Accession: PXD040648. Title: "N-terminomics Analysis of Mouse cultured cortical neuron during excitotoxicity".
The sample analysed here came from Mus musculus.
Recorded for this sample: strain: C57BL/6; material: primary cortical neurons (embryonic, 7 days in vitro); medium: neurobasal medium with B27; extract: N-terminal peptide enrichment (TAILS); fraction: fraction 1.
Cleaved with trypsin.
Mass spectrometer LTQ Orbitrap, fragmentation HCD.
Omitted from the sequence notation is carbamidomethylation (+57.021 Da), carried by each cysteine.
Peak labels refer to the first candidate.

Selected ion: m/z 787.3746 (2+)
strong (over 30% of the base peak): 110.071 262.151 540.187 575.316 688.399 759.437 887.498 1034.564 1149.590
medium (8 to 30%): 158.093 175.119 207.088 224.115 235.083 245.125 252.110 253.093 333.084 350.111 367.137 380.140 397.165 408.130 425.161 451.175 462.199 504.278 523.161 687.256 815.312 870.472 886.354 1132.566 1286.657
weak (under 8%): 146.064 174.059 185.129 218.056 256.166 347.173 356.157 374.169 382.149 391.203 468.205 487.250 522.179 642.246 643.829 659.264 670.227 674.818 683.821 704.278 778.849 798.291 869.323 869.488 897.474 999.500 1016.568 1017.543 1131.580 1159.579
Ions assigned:
  175.119 y1
  262.151 y2
  504.278 y4
  575.316 y5
  688.399 y6
  759.437 y7
  887.498 y8
  1034.564 y9
  1149.590 y10
  1286.657 y11
  643.829 y11(2+)
  174.059 b1
  425.161 b3
  540.187 b4
  687.256 b5
  815.312 b6
  886.354 b7
  158.093 y1-NH3
  245.125 y2-NH3
  374.169 y3-NH3
  487.250 y4-NH3
  869.488 y8-H2O
  870.472 y8-NH3
  1017.543 y9-NH3
  1131.580 y10-H2O
  1132.566 y10-NH3
  408.130 b3-NH3
  522.179 b4-H2O
  523.161 b4-NH3
  670.227 b5-NH3
  798.291 b6-NH3
  869.323 b7-NH3
  146.064 a1
  397.165 a3
  659.264 a5
  185.129 int(AL)
  224.115 int(NH-CO)
  252.110 int(NH)
  253.093 int(HD)
  256.166 int(ALA)
  347.173 int(FQA)
  367.137 int(NHD)
  462.199 int(DFQA)
  110.071 H immonium
Plausible peptides:
  (+42.01)-MNHDFQALALESR, 0.99
Molecular formula: C67H104N20O22S | Precursor mass error: -0.5 ppm | Matched intensity: 86% | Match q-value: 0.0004 | From protein: Pumilio homolog 2 (Pum2, Q80U58) | Position in protein: 1-13 | Residues the ladder does not order: L10-E11